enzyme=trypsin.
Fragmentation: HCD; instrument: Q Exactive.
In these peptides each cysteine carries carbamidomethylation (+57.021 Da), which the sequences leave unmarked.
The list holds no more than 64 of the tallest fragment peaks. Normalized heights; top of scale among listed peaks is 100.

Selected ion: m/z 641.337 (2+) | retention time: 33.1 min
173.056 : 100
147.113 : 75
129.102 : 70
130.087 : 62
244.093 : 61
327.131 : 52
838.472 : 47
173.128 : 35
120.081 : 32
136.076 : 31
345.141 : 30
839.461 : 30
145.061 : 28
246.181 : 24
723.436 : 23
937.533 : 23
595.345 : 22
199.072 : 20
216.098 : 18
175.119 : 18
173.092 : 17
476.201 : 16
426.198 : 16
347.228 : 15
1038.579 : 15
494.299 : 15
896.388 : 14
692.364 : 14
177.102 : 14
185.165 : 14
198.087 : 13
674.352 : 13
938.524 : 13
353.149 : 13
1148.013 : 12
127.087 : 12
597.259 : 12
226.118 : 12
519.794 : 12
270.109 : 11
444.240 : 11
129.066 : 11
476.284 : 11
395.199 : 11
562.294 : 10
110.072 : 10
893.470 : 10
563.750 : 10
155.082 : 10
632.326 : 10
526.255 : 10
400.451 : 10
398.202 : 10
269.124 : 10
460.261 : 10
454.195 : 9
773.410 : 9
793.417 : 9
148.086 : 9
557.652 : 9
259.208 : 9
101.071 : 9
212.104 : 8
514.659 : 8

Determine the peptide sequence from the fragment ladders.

For the precursor at m/z 641.337 in charge state 2+, the neutral mass is 1280.659 Da.

y ladder, read from the C-terminal end, beginning with water plus a proton (19.018):
y1 147.113: +128.095 = K
y2 246.181: +99.068 = V
y3 347.228: +101.047 = T
y4 494.299: +147.071 = F
y5 595.345: +101.046 = T
y6 723.436: +128.091 = K
y7 838.472: +115.036 = D
y8 937.533: +99.061 = V
y9 1038.579: +101.046 = T
Last y ion to MH+: 243.09 = perhaps D + Q, or E + N, or G + W (order unknown)

b ions read from the N-terminal end; the starting point is a proton (1.007):
b2 173.056: +172.049 = perhaps D + G (order unknown)
b3 244.093: +71.037 = A
b4 345.141: +101.048 = T

Sequence with mass gaps: [172.049]ATVDKTFTVK.

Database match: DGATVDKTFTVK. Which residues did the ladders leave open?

172.049: DG, 172.048 by calculation
Total: 1280.661 Da calculated, 1280.659 Da from the precursor.

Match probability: 0.99
Annotated peaks: y1 147.113 | y2 246.181 | y3 347.228 | y4 494.299 | y5 595.345 | y6 723.436 | y7 838.472 | y8 937.533 | y9 1038.579 | y9²⁺ 519.794 | b2 173.056 | b3 244.093 | b4 345.141 | y1-H2O 129.102 | y1-NH3 130.087 | y4-H2O 476.284 | y8-H2O²⁺ 460.261 | b4-H2O 327.131 | b5-H2O 426.198 | a2 145.061 | a3 216.098 | p-H2O²⁺ 632.326 | int. GA-CO 101.071 | int. GA 129.066 | int. AT-H2O 155.082 | int. AT 173.092 | imm F 120.081